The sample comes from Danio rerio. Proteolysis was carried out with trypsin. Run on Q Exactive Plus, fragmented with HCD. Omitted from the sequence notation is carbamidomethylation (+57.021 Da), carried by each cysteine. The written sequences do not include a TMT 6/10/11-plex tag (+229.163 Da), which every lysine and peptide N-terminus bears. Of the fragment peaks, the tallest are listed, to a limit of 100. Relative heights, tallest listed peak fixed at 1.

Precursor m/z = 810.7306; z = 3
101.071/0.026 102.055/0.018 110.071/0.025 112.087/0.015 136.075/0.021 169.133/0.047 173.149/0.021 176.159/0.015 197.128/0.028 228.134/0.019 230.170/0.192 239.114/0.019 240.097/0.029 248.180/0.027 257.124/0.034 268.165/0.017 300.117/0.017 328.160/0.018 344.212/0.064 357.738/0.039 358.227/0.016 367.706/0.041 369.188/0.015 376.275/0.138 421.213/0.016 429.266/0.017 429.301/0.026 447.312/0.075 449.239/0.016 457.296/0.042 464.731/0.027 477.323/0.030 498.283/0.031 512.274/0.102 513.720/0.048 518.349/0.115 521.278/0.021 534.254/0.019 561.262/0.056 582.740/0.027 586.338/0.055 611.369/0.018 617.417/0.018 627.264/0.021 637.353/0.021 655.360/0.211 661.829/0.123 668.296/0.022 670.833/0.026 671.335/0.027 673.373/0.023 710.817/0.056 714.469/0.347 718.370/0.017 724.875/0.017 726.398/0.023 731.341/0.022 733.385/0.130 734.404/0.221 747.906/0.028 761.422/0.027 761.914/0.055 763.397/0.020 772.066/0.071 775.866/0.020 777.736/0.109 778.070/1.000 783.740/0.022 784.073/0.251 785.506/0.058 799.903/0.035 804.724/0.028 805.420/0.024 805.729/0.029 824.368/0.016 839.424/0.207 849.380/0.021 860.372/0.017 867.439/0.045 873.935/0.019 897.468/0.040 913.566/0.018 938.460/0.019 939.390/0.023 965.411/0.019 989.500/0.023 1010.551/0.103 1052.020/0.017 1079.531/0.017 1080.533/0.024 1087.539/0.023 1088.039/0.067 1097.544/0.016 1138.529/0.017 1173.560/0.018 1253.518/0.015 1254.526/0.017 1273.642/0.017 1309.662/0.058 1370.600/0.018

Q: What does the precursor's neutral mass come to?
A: Applying (m/z − 1.00728) × 3 yields 2429.170 Da.

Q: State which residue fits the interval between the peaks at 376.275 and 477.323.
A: Observed 101.048, residue mass 101.048, matched to threonine (T).

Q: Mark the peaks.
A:
376.28 → y1
477.32 → y2
637.35 → y3
734.40 → y4
367.71 → y4(2+)
897.47 → y5
449.24 → y5(2+)
1010.55 → y6
1309.66 → y9
733.39 → y10(2+)
839.42 → y12(2+)
344.21 → b1
457.30 → b2
586.34 → b3
965.41 → b6
561.26 → b7(2+)
710.82 → b10(2+)
724.88 → y10-NH3(2+)
873.94 → y13-H3PO4(2+)
938.46 → y14-H3PO4(2+)
655.36 → b4-H3PO4
867.44 → b6-H3PO4
512.27 → b7-H3PO4(2+)
661.83 → b10-H3PO4(2+)
718.37 → b11-H3PO4(2+)
799.90 → b12-H3PO4(2+)
429.30 → a2
778.07 → p-H3PO4(3+)
804.72 → p-H2O(3+)
300.12 → internal-PSD
369.19 → internal-PDR
668.30 → internal-PDRPSD
102.06 → imm(E)
112.09 → imm(R-NH3)
136.08 → imm(Y)
230.17 → whole tag

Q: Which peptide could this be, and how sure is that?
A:
  NIES[Phospho]PDRPSDIYPCTK (99%)

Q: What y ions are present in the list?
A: y1, y2, y3, y4, y5, y6, y9, y10 and y12.

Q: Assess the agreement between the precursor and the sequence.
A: With a calculated m/z of 810.7307, the error comes to -0.2 ppm.

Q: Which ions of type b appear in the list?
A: b1, b2, b3, b6, b7 and b10.